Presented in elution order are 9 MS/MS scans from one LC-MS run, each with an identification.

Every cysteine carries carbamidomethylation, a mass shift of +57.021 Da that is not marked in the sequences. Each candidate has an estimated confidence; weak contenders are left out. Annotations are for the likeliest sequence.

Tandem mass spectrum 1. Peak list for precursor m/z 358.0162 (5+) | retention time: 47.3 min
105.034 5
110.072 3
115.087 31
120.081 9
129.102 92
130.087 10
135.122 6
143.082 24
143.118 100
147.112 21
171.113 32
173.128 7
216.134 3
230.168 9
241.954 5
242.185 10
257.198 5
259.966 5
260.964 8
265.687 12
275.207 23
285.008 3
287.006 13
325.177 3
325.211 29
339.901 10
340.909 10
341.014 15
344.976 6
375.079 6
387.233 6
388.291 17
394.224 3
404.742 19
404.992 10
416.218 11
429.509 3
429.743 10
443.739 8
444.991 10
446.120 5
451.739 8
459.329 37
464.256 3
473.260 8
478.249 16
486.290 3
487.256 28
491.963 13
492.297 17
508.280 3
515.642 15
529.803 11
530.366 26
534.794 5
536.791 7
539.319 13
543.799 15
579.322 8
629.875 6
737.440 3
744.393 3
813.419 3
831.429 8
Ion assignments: 147.112 = y_1 | 275.207 = y_2 | 388.291 = y_3 | 459.329 = y_4 | 230.168 = y_4(2+) | 530.366 = y_5 | 265.687 = y_5(2+) | 629.875 = y_12(2+) | 737.440 = y_14(2+) | 491.963 = y_14(3+) | 515.642 = y_15(3+) | 539.319 = y_16(3+) | 171.113 = b_2 | 129.102 = y_1-18 | 130.087 = y_1-17 | 257.198 = y_2-18 | 143.118 = a_2 | 115.087 = internal AA-28 | 143.082 = internal AA | 216.134 = internal SK | 242.185 = internal LK | 492.297 = y_14(3+) M+1
Leading candidate: AVAASKERSGVSLAALKK [0.99]

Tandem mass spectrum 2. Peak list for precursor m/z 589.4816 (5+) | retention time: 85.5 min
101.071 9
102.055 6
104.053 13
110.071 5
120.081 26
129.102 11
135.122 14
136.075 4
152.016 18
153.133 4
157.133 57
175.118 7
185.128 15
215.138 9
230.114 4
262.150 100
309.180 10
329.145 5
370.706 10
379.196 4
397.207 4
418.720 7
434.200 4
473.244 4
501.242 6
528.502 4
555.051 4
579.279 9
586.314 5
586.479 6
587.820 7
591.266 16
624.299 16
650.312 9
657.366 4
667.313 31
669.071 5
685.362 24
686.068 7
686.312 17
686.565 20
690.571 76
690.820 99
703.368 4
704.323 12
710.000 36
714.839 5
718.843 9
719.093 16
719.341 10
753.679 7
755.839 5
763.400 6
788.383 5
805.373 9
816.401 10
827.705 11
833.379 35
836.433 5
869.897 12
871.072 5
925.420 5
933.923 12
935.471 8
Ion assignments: 175.118 = y_1 | 262.150 = y_2 | 434.200 = y_4 | 624.299 = y_18(3+) | 667.313 = y_19(3+) | 710.000 = y_20(3+) | 753.679 = y_21(3+) | 185.128 = b_2 | 685.362 = b_6 | 816.401 = b_7 | 788.383 = b_22(3+) | 157.133 = a_2 | 657.366 = a_6 | 501.242 = internal SRQE | 101.071 = Imm-Q | 102.055 = Imm-E | 104.053 = Imm-M | 120.081 = Imm-F
Leading candidate: ALSRQEMQEVQSSRSGRGGNFGFGDSR [0.90]
Protein: Heterogeneous nuclear ribonucleoproteins A2/B1 (HNRNPA2B1, P22626)

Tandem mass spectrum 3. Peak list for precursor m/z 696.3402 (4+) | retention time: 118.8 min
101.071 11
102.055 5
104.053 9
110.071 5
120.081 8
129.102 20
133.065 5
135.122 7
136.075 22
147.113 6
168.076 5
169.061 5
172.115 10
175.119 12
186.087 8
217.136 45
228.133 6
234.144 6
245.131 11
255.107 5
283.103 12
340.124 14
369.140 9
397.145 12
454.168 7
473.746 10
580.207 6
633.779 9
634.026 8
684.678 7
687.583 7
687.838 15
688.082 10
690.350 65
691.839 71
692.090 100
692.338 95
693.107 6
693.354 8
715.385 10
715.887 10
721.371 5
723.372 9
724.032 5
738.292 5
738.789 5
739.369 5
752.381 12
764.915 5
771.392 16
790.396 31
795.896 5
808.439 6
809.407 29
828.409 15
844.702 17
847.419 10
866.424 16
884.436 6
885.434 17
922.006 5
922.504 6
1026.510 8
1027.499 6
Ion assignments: 175.119 = y_1 | 790.396 = y_8 | 473.746 = y_9(2+) | 693.354 = y_14(2+) | 690.350 = y_20(3+) | 723.372 = y_21(3+) | 752.381 = y_22(3+) | 771.392 = y_23(3+) | 809.407 = y_25(3+) | 828.409 = y_26(3+) | 847.419 = y_27(3+) | 866.424 = y_28(3+) | 885.434 = y_29(3+) | 186.087 = b_2 | 1026.510 = y_20-17(2+) | 168.076 = b_2-18 | 169.061 = b_2-17 | 283.103 = b_4-17 | 340.124 = b_5-17 | 397.145 = b_6-17 | 454.168 = b_7-17 | 101.071 = a_1 | 691.839 = precursor-18(4+) | 692.090 = precursor-17(4+) | 228.133 = internal LGG | 102.055 = Imm-E | 104.053 = Imm-M | 692.338 = precursor-17(4+) M+1
Leading candidate: QGGGGGGGSVPGIERMGPGIDRLGGAGMER [0.90]
Protein: Heterogeneous nuclear ribonucleoprotein M (HNRNPM, P52272)

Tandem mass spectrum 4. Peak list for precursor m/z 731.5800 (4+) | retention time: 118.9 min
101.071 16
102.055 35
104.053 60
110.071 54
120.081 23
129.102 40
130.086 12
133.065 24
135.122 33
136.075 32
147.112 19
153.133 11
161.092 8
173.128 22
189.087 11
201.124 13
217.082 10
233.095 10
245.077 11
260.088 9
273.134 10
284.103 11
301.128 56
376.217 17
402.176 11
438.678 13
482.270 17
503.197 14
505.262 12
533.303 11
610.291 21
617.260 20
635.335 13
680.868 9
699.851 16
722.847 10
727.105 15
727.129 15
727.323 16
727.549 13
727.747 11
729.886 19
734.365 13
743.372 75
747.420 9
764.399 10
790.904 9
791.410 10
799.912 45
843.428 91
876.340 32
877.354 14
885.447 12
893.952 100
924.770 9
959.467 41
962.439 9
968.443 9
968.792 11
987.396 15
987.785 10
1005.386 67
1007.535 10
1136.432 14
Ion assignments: 147.112 = y_1 | 376.217 = y_3 | 505.262 = y_4 | 764.399 = y_6 | 1007.535 = y_8 | 635.335 = y_10(2+) | 699.851 = y_11(2+) | 743.372 = y_12(2+) | 799.912 = y_13(2+) | 843.428 = y_14(2+) | 893.952 = y_15(2+) | 959.467 = y_16(2+) | 301.128 = b_2 | 402.176 = b_3 | 617.260 = b_5 | 876.340 = b_8 | 438.678 = b_8(2+) | 1005.386 = b_9 | 503.197 = b_9(2+) | 1136.432 = b_10 | 129.102 = y_1-18 | 130.086 = y_1-17 | 734.365 = y_12-18(2+) | 790.904 = y_13-18(2+) | 791.410 = y_13-17(2+) | 885.447 = y_15-17(2+) | 987.396 = b_9-18 | 273.134 = a_2 | 161.092 = internal TS-28 | 173.128 = internal SL-28 | 189.087 = internal TS | 201.124 = internal SL | 217.082 = internal SE | 233.095 = internal MT | 245.077 = internal DE | 260.088 = internal SGD | 101.071 = Imm-Q | 102.055 = Imm-E | 104.053 = Imm-M | 110.071 = Imm-H | 136.075 = Imm-Y
Leading candidate: YHTSQSGDEMTSLSEYVSRMKETQK picked at isotope +1 [0.90]
Protein: Heat shock protein HSP 90-beta (HSP90AB1, P08238)

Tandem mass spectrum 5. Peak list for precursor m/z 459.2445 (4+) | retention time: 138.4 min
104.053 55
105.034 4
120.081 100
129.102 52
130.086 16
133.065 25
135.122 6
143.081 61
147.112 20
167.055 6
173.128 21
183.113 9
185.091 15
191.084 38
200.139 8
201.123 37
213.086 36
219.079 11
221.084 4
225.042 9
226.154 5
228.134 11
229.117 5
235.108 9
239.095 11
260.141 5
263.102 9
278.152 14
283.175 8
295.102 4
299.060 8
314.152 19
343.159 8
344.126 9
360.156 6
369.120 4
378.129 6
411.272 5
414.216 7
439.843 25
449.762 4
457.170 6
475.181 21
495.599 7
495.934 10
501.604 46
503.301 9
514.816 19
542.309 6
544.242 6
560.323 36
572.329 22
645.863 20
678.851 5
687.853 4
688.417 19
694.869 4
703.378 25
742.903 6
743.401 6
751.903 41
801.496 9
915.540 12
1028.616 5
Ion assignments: 147.112 = y_1 | 278.152 = y_2 | 503.301 = y_4 | 560.323 = y_5 | 688.417 = y_6 | 801.496 = y_7 | 915.540 = y_8 | 1028.616 = y_9 | 514.816 = y_9(2+) | 572.329 = y_10(2+) | 645.863 = y_11(2+) | 703.378 = y_12(2+) | 751.903 = y_13(2+) | 501.604 = y_13(3+) | 201.123 = b_2 | 544.242 = b_5 | 129.102 = y_1-18 | 130.086 = y_1-17 | 260.141 = y_2-18 | 449.762 = y_8-17(2+) | 694.869 = y_12-17(2+) | 742.903 = y_13-18(2+) | 183.113 = b_2-18 | 314.152 = b_3-18 | 173.128 = a_2 | 185.091 = internal PD-28 | 191.084 = internal SM-28 | 200.139 = internal LN-28 | 213.086 = internal PD | 219.079 = internal SM | 226.154 = internal PK | 228.134 = internal LN | 229.117 = internal DL | 235.108 = internal DF-28 | 263.102 = internal DF | 283.175 = internal KGP | 343.159 = internal DLN | 344.126 = internal MPD | 360.156 = internal PDF | 378.129 = internal DFD | 411.272 = internal KGPK | 414.216 = internal GPKM | 475.181 = internal PDFD | 104.053 = Imm-M | 120.081 = Imm-F | 743.401 = y_13-18(2+) M+1
Leading candidate: ISMPDFDLNLKGPKMK [0.99]
Protein: Neuroblast differentiation-associated protein AHNAK (AHNAK, Q09666)

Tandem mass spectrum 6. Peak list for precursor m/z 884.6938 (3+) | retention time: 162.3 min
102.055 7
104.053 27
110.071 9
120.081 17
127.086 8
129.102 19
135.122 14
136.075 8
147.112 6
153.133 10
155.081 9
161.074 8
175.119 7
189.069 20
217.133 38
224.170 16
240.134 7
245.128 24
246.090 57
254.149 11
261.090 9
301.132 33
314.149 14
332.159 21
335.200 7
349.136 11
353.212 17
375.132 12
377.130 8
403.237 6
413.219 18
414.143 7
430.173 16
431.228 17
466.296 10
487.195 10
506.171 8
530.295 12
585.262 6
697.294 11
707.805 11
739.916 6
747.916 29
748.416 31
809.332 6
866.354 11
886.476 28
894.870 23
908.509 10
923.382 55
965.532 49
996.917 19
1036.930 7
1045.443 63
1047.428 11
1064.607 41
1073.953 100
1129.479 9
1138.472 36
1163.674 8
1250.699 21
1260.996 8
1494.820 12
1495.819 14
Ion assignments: 175.119 = y_1 | 809.332 = y_8 | 585.262 = y_11(2+) | 707.805 = y_13(2+) | 866.354 = y_16(2+) | 894.870 = y_17(2+) | 923.382 = y_18(2+) | 996.917 = y_19(2+) | 1045.443 = y_20(2+) | 1073.953 = y_21(2+) | 1138.472 = y_22(2+) | 189.069 = b_2 | 246.090 = b_3 | 377.130 = b_4 | 506.171 = b_5 | 1036.930 = y_20-17(2+) | 1129.479 = y_22-18(2+) | 161.074 = a_2 | 349.136 = a_4 | 127.086 = internal GP-28 | 155.081 = internal GP | 217.133 = internal PF-28 | 245.128 = internal PF | 261.090 = internal ME | 375.132 = internal MEN | 102.055 = Imm-E | 104.053 = Imm-M | 120.081 = Imm-F
Leading candidate: MGGMEGPFGGGMENMGRFGSGMNMGR [0.99]
Protein: Heterogeneous nuclear ribonucleoprotein M (HNRNPM, P52272)

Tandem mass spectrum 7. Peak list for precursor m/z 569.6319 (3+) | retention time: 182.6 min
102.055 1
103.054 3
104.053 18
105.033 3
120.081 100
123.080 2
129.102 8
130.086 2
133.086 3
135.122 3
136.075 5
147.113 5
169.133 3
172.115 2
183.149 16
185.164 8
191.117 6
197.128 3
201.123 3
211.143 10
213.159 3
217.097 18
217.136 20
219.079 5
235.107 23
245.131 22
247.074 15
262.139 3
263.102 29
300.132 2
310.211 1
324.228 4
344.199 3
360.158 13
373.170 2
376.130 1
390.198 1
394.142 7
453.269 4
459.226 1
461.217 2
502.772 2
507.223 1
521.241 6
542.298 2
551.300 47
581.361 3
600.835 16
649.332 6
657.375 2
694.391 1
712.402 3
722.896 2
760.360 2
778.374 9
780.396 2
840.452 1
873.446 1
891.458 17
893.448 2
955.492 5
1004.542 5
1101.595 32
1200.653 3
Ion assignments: 147.113 = y_1 | 262.139 = y_2 | 390.198 = y_3 | 521.241 = y_4 | 649.332 = y_5 | 778.374 = y_6 | 891.458 = y_7 | 1004.542 = y_8 | 502.772 = y_8(2+) | 1101.595 = y_9 | 551.300 = y_9(2+) | 1200.653 = y_10 | 600.835 = y_10(2+) | 657.375 = y_11(2+) | 722.896 = y_12(2+) | 263.102 = b_2 | 394.142 = b_3 | 507.223 = b_4 | 129.102 = y_1-18 | 130.086 = y_1-17 | 373.170 = y_3-17 | 760.360 = y_6-18 | 873.446 = y_7-18 | 542.298 = y_9-18(2+) | 376.130 = b_3-18 | 235.107 = a_2 | 169.133 = internal VP-28 | 183.149 = internal PI-28 | 185.164 = internal IV-28 | 197.128 = internal VP | 211.143 = internal PI | 213.159 = internal IV | 217.136 = internal MI-28 | 219.079 = internal DM-28 | 245.131 = internal MI | 247.074 = internal DM | 310.211 = internal IVP | 324.228 = internal PIL | 344.199 = internal MIV | 360.158 = internal DMI | 453.269 = internal PILE | 459.226 = internal DMIV | 581.361 = internal PILEK | 712.402 = internal PILEKM | 102.055 = Imm-E | 104.053 = Imm-M | 120.081 = Imm-F
Leading candidate: FDMIVPILEKMQDK [0.99]
Protein: Scaffold protein ILK (ILK, Q13418)

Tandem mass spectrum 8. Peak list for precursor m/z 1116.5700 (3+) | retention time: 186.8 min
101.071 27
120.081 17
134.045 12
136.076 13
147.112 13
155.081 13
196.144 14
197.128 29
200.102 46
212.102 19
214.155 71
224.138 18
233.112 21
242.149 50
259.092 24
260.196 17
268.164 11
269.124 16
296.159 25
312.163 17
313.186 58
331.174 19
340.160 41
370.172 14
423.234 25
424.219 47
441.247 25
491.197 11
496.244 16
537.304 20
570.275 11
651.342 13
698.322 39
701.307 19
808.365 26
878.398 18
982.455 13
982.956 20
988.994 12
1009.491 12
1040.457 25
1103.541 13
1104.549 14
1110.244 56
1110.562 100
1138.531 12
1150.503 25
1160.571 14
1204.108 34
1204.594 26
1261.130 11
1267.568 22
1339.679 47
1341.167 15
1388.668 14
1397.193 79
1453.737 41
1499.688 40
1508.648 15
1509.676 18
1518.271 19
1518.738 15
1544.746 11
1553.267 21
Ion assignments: 147.112 = y_1 | 260.196 = y_2 | 988.994 = y_17(2+) | 1204.108 = y_21(2+) | 1339.679 = y_24(2+) | 1397.193 = y_25(2+) | 1453.737 = y_26(2+) | 1553.267 = y_28(2+) | 242.149 = b_2 | 313.186 = b_3 | 441.247 = b_4 | 1388.668 = y_25-17(2+) | 224.138 = b_2-18 | 296.159 = b_3-17 | 423.234 = b_4-18 | 424.219 = b_4-17 | 537.304 = b_5-17 | 651.342 = b_6-18 | 101.071 = a_1 | 214.155 = a_2 | 1110.244 = precursor-18(3+) | 1110.562 = precursor-17(3+) | 200.102 = internal AQ | 120.081 = Imm-F
Leading candidate: QLAQIDGTLSTIEFQREALENANTNTEVLK picked at isotope +1 [0.85]
Protein: Charged multivesicular body protein 4b (CHMP4B, Q9H444)

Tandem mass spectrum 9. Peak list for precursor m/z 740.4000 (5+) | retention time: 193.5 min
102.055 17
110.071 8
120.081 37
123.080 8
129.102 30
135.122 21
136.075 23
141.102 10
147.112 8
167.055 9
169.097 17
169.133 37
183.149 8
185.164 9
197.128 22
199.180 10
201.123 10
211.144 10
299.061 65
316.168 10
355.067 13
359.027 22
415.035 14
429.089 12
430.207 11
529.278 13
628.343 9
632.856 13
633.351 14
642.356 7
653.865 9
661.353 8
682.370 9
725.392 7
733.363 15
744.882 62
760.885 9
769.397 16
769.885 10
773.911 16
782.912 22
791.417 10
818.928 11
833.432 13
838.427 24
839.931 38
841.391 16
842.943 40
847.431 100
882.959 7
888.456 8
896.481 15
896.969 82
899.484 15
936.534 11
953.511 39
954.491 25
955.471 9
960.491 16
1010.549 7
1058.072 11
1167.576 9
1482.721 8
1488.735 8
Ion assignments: 147.112 = y_1 | 841.391 = y_9 | 954.491 = y_10 | 1167.576 = y_12 | 1482.721 = y_15 | 791.417 = y_16(2+) | 839.931 = y_17(2+) | 896.481 = y_18(2+) | 936.534 = b_8 | 653.865 = b_12(2+) | 682.370 = b_13(2+) | 782.912 = b_15(2+) | 847.431 = b_16(2+) | 896.969 = b_17(2+) | 953.511 = b_18(2+) | 733.363 = y_15-17(2+) | 1058.072 = y_21-18(2+) | 773.911 = b_15-18(2+) | 838.427 = b_16-18(2+) | 888.456 = b_17-17(2+) | 129.102 = a_2 | 141.102 = internal PA-28 | 169.097 = internal PA | 169.133 = internal VP-28 | 183.149 = internal PL-28 | 197.128 = internal VP | 211.144 = internal PL | 430.207 = internal PAFN | 529.278 = internal PAFNV | 642.356 = internal PAFNVI | 102.055 = Imm-E | 110.071 = Imm-H | 120.081 = Imm-F | 136.075 = Imm-Y
Leading candidate: GVPLYRHIADLAGNSEVILPVPAFNVINGGSHAGNK picked at isotope +1 [0.90]
Protein: Alpha-enolase (ENO1, P06733)

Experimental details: The sample comes from Homo sapiens. The peptides come from proteins digested with trypsin. The experiment used HCD for fragmentation.